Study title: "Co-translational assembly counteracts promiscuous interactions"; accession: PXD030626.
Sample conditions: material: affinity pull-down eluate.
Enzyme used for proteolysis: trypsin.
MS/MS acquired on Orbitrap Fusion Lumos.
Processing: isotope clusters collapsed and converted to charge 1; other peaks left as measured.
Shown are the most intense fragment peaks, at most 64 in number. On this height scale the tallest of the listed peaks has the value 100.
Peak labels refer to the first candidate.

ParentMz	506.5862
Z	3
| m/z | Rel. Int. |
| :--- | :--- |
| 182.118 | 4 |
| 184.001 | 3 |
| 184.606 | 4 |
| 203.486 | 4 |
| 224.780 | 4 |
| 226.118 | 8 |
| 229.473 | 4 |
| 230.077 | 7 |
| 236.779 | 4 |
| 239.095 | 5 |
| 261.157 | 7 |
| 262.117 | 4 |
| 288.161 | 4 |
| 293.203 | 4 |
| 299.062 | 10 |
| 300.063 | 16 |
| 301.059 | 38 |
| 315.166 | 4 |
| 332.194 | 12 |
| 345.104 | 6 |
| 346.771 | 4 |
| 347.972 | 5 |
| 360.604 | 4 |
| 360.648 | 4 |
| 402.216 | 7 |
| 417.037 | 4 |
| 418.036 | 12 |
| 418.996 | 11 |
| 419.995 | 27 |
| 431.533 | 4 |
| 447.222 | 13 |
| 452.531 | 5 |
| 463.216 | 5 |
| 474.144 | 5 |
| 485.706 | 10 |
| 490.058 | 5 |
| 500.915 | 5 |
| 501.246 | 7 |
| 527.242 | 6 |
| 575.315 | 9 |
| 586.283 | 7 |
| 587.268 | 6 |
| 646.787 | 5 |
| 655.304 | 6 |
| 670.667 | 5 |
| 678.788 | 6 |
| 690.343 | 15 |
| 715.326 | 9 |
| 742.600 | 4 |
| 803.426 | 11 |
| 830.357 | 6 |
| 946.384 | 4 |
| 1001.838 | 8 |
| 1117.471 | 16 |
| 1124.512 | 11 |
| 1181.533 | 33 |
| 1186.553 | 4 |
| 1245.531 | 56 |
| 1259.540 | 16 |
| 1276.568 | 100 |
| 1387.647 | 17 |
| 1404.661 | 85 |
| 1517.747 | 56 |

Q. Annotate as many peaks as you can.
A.
1276.568,y11
1404.661,y12
1517.747,parent
1387.647,y12-NH3
1259.540,y11-NH3
690.343,y6
447.222,y4
332.194,y3
803.426,y7
575.315,y5
715.326,b6
501.246,parent-NH3^3+i
230.077,DN internal
261.157,y2
586.283,b5
402.216,y7^2
345.104,DND internal
500.915,parent-NH3^3
474.144,DNDE internal
463.216,b8-H2O^2
1186.553,b10
288.161,y5^2
315.166,y3-NH3

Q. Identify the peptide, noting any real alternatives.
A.
1. LKDNDELDKDANK	almost certain, 99%

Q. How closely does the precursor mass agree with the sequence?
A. Since the calculated m/z is 506.5862, the error works out to -0.1 ppm.

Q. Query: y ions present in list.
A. y2, y3, y4, y5, y6, y7, y11 and y12.

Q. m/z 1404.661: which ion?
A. m/z 1404.661 is due to y12, that is, the last 12 residues (KDNDELDKDANK), charge 1+.

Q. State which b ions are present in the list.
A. b5, b6 and b10.